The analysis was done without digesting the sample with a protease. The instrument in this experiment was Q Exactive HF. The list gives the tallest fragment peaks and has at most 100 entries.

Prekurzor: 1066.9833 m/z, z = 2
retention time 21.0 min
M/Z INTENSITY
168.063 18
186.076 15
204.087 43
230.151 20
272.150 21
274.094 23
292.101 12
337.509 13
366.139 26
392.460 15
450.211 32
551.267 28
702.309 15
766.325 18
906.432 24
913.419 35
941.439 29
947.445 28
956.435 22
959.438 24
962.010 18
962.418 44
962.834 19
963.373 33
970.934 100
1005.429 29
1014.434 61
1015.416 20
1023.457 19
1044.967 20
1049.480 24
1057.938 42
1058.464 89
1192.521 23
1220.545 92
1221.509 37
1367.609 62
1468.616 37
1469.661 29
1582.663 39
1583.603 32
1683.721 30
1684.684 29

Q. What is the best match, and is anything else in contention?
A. SETESRGSESGIFTNTKESS
Estimated probability: 0.99
Not ruled out: none in contention

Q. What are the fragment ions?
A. 230.151 [internal TK], 450.211 [y4+], 551.267 [y5+], 766.325 [y7+], 906.432 [b17++], 913.419 [y8+], 962.418 [b18-NH3++], 963.373 [b9+], 970.934 [b18++], 1005.429 [b19-H2O++], 1014.434 [b19++], 1023.457 [y19++], 1057.938 [precursor-H2O++], 1058.464 [precursor-NH3++], 1192.521 [a12+], 1220.545 [b12+], 1367.609 [b13+], 1468.616 [b14+], 1582.663 [b15+], 1683.721 [b16+]

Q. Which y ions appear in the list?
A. y4, y5, y7, y8 and y19.

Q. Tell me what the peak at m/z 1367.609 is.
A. At m/z 1367.609: b13+, corresponding to the first 13 residues (SETESRGSESGIF), charge 1+.